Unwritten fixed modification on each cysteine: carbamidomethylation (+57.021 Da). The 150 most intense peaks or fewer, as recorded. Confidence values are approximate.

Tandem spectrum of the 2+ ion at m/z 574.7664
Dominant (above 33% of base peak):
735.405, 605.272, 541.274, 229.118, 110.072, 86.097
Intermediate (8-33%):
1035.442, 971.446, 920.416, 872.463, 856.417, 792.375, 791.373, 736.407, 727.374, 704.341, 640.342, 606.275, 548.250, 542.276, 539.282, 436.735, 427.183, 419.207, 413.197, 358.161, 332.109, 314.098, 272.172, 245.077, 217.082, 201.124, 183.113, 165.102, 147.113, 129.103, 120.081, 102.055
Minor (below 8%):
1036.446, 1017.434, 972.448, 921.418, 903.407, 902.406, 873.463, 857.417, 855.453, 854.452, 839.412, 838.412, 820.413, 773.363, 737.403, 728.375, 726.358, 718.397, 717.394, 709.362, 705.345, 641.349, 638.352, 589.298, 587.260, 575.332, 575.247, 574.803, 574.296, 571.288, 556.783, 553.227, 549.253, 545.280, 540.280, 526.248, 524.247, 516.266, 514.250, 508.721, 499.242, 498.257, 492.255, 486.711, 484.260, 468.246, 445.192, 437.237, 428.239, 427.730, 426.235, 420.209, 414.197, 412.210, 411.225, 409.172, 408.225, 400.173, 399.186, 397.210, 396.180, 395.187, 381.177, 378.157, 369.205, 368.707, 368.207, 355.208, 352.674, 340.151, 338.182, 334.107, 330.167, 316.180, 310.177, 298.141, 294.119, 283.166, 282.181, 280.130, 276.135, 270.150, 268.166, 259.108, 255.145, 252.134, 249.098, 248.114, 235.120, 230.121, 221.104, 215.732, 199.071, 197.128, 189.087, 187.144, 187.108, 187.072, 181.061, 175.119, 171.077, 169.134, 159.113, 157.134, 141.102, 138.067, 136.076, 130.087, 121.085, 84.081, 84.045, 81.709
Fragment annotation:
mz,ion
605.272,y5
229.118,b2
541.274,y5-CH4SO
86.097,Imm-L/I
791.373,y7
201.124,a2
727.374,y7-CH4SO
704.341,y6
640.342,y6-CH4SO
856.417,y8-CH4SO
920.416,y8
606.275,y5 isotope
272.172,y2
427.183,b4-H2O
245.077,int DE
419.207,y3
314.098,int DES-H2O
1035.442,y9
971.446,y9-CH4SO
358.161,b3
548.250,y4
332.109,int DES
792.375,y7 isotope
217.082,int ES
102.055,Imm-E
542.276,y5-CH4SO isotope
728.375,y7-CH4SO isotope
199.071,int ES-H2O
445.192,b4
355.208,y3-CH4SO
705.345,y6 isotope
255.145,y2-NH3
921.418,y8 isotope
1036.446,y9 isotope
857.417,y8-CH4SO isotope
641.349,y6-CH4SO isotope
230.121,b2 isotope
159.113,int SV-CO
84.045,Imm-E-H2O
902.406,y8-H2O
175.119,y1
972.448,y9-CH4SO isotope
352.674,y6^2
587.260,y5-H2O
330.167,a3
334.107,int GEM(+15.99)
526.248,b5-H2O
187.108,int SV
340.151,b3-H2O
189.087,int ES-CO
773.363,y7-H2O
1017.434,y9-H2O
420.209,y3 isotope
187.072,int GE
549.253,y4 isotope
903.407,y8-H2O isotope
Peptide matches:
#1 LDESVGEM(+15.99)PR (confident, 99%)
Molecular formula: C46H77N13O19S
Monoisotopic mass: 1147.5179 Da
Explained intensity: 60%
From protein: Putative SusD/RagB family protein (PBR_2392, D8DUB6)
Residues the ladder does not order: none
Apparently also in the isolation window: FQHPVAGTYK (2+), giving y1 147.113, b2 276.135, y2 310.177, y3 411.225, y4 468.246, y5 539.282, y6 638.352, y7 735.405, y8 872.463

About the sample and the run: Sampled organism(s): Segatella baroniae B14. Conditions of this sample: strain: B14; material: cells; medium: M2-B. The proteins were cleaved with trypsin. Instrument: Q Exactive HF; fragmentation: HCD.